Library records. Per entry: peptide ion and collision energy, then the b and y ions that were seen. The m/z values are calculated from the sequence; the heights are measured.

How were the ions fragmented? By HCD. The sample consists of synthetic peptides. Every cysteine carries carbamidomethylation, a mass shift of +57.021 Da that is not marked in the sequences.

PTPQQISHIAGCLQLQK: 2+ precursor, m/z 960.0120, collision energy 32
147.113[7] <y1>
199.108[14] <b2>
275.171[15] <y2>
388.255[19] <y3>
516.314[7] <y4>
552.278[5] <b5>
629.398[4] <y5>
702.359[4] <b13²⁺>
752.394[4] <b7>
766.388[6] <b14²⁺>
789.429[5] <y6>
846.450[24] <y7>
860.962[100] <y15²⁺>
889.453[16] <b8>
911.486[16] <y16²⁺>
917.487[47] <y8>
1002.537[17] <b9>
1030.571[15] <y9>
1167.630[22] <y10>
1254.662[46] <y11>
1367.746[13] <y12>
1531.769[4] <b14>
1720.916[11] <y15>

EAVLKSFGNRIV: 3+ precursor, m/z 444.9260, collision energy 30
118.086[17] <y1>
201.087[8] <b2>
231.170[3] <y2>
387.271[7] <y3>
460.769[58] <y8²⁺>
501.314[19] <y4>
517.311[48] <y9²⁺>
558.336[100] <y5>
566.846[22] <y10²⁺>
602.364[7] <y11²⁺>
705.404[25] <y6>
775.435[6] <b7>
792.436[67] <y7>
920.531[10] <y8>

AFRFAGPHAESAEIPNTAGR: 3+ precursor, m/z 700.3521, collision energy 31
175.119[36] <y1>
308.164[8] <y6²⁺>
429.227[25] <y8²⁺>
442.730[47] <b8²⁺>
478.248[38] <b9²⁺>
518.268[7] <y5>
542.770[51] <b10²⁺>
586.286[32] <b11²⁺>
615.321[100] <y6>
621.804[12] <b12²⁺>
650.341[20] <b6>
686.326[75] <b13²⁺>
728.405[21] <y7>
742.868[19] <b14²⁺>
857.448[19] <y8>
884.453[11] <b8>
928.485[21] <y9>
1014.506[19] <y19²⁺>
1015.517[32] <y10>
1144.559[22] <y11>
1215.596[17] <y12>

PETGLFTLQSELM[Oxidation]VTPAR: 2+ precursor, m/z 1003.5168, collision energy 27
175.119[14] <y1>
227.103[48] <b2>
328.150[40] <b3>
343.209[100] <y3>
385.172[23] <b4>
444.257[65] <y4>
498.256[63] <b5>
543.325[17] <y5>
645.324[43] <b6>
690.360[24] <y6>
746.372[27] <b7>
803.444[20] <y7>
859.456[17] <b8>
890.469[9] <y16²⁺>
932.487[27] <y8>
987.515[19] <b9>
1019.519[65] <y9>
1074.547[6] <b10>
1147.578[72] <y10>
1203.589[6] <b11>
1260.662[49] <y11>
1316.673[8] <b12>
1361.709[77] <y12>
1508.778[54] <y13>
1562.777[5] <b14>
1678.883[8] <y15>
1779.931[5] <y16>

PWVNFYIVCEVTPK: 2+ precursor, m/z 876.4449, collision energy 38
147.113[14] <y1>
244.166[37] <y2>
284.139[100] <b2>
345.213[18] <y3>
383.208[17] <b3>
444.282[3] <y4>
497.251[7] <b4>
573.324[4] <y5>
644.319[5] <b5>
733.355[8] <y6>
807.382[6] <b6>
832.423[10] <y7>
945.507[8] <y8>
1108.571[7] <y9>
1369.682[7] <y11>

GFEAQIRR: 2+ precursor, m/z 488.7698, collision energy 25
175.119[84] <y1>
205.097[53] <b2>
286.685[3] <y4²⁺>
322.204[100] <y5²⁺>
331.220[6] <y2>
334.140[25] <b3>
386.725[21] <y6²⁺>
405.177[11] <b4>
444.304[8] <y3>
460.259[7] <y7²⁺>
533.235[8] <b5>
572.363[7] <y4>
643.400[8] <y5>
646.320[5] <b6>
772.442[6] <y6>
802.421[60] <b7>

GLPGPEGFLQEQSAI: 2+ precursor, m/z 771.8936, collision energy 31
132.102[100] <y1>
171.113[21] <b2>
203.139[89] <y2>
290.171[21] <y3>
325.187[16] <b4>
418.230[17] <y4>
551.282[27] <b6>
608.304[16] <b7>
675.331[10] <y6>
755.372[53] <b8>
788.415[7] <y7>
868.456[46] <b9>
996.515[49] <b10>
1125.557[32] <b11>
1218.600[10] <y11>
1253.616[19] <b12>
1340.648[15] <b13>

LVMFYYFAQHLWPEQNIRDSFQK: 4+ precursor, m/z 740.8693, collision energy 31
147.113[16] <y1>
213.160[100] <b2>
344.200[15] <b3>
509.272[15] <y4>
681.344[51] <y11²⁺>
715.361[20] <y17³⁺>
769.715[39] <y18³⁺>
774.384[38] <y12²⁺>
824.069[67] <y19³⁺>
830.926[15] <y13²⁺>
873.092[41] <y20³⁺>
899.455[27] <y14²⁺>
916.772[66] <y21³⁺>
963.484[11] <y15²⁺>
999.003[35] <y16²⁺>
1007.527[10] <y8>
1072.537[35] <y17²⁺>
1154.069[19] <y18²⁺>
1163.559[10] <b9>
1235.601[11] <y19²⁺>
1309.135[9] <y20²⁺>
1361.681[17] <y11>